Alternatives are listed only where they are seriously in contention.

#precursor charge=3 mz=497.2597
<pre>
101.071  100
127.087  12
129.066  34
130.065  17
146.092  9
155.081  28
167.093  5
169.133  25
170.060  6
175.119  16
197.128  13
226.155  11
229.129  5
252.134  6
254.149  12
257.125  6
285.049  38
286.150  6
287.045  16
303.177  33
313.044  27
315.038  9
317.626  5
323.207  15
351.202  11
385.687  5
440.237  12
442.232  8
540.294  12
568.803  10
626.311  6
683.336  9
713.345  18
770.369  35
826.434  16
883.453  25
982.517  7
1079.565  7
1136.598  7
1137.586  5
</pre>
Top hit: GAQPGPVLSWH(cam)QR
Confidence in the match: 35%
Peak annotations:
175.119	y1
303.177	y2
683.336	y4
770.369	y5
385.687	y5++
883.453	y6
442.232	y6++
982.517	y7
1079.565	y8
540.294	y8++
1136.598	y9
568.803	y9++
129.066	b2
257.125	b3
286.150	y2-NH3
101.071	a2
229.129	a3
127.087	int(PG-CO)
155.081	int(PG)
169.133	int(PV-CO)
197.128	int(PV)
252.134	int(PGP)
254.149	int(GPV)
351.202	int(PGPV)

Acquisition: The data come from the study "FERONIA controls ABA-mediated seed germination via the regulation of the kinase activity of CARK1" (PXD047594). Species of origin: Arabidopsis thaliana. Recorded for this sample: material: immunoprecipitated protein; extract: immunoprecipitation, tryptic digest. Protein cleavage by trypsin. Fragmentation by HCD; spectra measured on Q Exactive HF.